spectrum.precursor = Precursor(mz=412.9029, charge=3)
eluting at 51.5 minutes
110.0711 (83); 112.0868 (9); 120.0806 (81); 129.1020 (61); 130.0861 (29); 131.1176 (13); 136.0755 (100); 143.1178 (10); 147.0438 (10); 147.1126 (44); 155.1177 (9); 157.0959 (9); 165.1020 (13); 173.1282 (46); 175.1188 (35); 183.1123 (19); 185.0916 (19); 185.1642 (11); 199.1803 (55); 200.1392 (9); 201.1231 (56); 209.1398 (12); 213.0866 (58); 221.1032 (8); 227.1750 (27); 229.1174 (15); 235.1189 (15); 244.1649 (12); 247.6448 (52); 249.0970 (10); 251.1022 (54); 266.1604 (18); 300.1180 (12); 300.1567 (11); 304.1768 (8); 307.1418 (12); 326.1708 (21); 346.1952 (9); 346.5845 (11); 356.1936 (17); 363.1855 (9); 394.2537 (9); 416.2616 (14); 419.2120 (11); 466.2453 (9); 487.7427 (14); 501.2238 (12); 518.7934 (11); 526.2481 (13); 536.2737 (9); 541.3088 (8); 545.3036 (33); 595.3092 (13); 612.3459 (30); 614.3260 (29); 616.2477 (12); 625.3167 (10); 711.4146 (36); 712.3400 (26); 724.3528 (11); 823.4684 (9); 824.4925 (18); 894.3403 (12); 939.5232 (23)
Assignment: LSPDIVAEHKK
P(correct): 0.99
Modifications: none; Molecular formula: C55H93N15O17; Monoisotopic mass: 1235.6874 Da; Precursor error: -0.4 ppm; Intensity explained: 36%; Bonds covered: 7 of 10; Protein's organism: Mus musculus; Observed mass: 1235.687 Da; Residues the ladder does not order: L1-S2, E8-K10
Labelled peaks: 110.0711 = imm. H; 129.1020 = y1-H2O; 130.0861 = y1-NH3; 147.1126 = y1; 173.1282 = a2; 183.1123 = b2-H2O; 201.1231 = b2; 300.1180 = internal SPD; 300.1567 = internal VAE; 326.1708 = internal PDI; 346.1952 = y9+++; 394.2537 = y3-H2O; 518.7934 = y9++; 541.3088 = y4; 612.3459 = y5; 625.3167 = internal PDIVAE; 711.4146 = y6; 824.4925 = y7; 939.5232 = y8

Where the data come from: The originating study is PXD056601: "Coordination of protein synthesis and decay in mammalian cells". The sample originates from Mus musculus. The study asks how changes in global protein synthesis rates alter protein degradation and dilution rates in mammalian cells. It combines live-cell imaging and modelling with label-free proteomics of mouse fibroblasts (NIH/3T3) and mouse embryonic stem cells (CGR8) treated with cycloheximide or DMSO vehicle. Proteins were proteolysed with trypsin. Instrument: Orbitrap Exploris 480; fragmentation: HCD.